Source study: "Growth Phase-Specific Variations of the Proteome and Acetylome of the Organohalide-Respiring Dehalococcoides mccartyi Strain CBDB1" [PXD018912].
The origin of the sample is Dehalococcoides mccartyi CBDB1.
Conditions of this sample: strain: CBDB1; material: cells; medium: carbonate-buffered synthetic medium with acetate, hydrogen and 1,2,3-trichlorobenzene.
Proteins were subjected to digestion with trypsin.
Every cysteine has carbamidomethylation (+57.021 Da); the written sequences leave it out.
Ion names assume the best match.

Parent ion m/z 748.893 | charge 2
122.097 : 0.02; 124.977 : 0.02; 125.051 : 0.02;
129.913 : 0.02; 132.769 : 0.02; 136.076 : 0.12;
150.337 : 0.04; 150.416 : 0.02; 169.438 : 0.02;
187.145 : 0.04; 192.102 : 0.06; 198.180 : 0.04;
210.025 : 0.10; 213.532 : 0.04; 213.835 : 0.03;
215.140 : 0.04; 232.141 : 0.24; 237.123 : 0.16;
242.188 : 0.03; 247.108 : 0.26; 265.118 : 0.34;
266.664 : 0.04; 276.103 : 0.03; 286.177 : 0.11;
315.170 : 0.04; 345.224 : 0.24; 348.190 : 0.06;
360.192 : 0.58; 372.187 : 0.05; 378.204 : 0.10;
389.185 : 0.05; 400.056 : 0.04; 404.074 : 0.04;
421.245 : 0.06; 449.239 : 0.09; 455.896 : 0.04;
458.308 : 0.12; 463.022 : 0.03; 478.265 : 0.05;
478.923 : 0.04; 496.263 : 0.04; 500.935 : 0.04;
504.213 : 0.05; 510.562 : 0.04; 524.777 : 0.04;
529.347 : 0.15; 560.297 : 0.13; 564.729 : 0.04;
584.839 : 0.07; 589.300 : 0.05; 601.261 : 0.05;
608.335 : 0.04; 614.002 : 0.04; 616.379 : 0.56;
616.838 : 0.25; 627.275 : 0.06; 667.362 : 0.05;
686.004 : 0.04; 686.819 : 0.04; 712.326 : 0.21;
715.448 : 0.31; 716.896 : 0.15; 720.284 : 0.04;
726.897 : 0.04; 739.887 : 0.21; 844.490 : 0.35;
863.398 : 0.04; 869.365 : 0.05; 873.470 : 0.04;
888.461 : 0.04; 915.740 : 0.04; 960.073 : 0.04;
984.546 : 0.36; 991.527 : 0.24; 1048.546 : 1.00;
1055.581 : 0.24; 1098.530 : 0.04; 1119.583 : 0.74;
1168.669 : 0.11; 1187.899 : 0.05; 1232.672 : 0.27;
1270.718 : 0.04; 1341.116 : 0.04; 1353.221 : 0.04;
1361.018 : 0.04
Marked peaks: 232.14 -> y2 +GR, 345.22 -> y3 +L, 458.31 -> y4 +L, 529.35 -> y5 +A, 616.38 -> y6 +S, 715.45 -> y7 +V, 844.49 -> y8 +E, 991.53 -> y9 +M(ox), 496.26 -> y9^2, 1048.55 -> y10 +G, 524.78 -> y10^2, 1119.58 -> y11 +A, 560.30 -> y11^2, 1232.67 -> y12 +L, 616.84 -> y12^2, 667.36 -> y13^2 +T, 265.12 -> b2 +YT, 378.20 -> b3 +L, 449.24 -> b4 +A, 984.55 -> y10-CH4SO, 1055.58 -> y11-CH4SO, 1168.67 -> y12-CH4SO, 584.84 -> y12-CH4SO^2, 247.11 -> b2-H2O, 360.19 -> b3-H2O, 589.30 -> b6-CH4SO, 863.40 -> b8-H2O, 237.12 -> a2, 421.25 -> a4, 716.90 -> p-CH4SO^2, 739.89 -> p-H2O^2, 187.15 -> internal TL-CO, 215.14 -> internal TL, 276.10 -> internal AGM(ox), 286.18 -> internal TLA, 389.19 -> internal LAGM(ox), 136.08 -> Imm-Y
Hits:
1. YTLAGM(ox)EVSALLGR, 0.99
Mods: oxidation on M6
Molecular formula: C65H109N17O21S
Theoretical neutral mass: 1495.7705 Da
Intensity explained: 80%
Bond coverage: 12 of 13
Protein match: ATP synthase subunit beta (atpD, Q3ZZT7)
Position in protein: 249-262
Residues the ladder does not order: G13-R14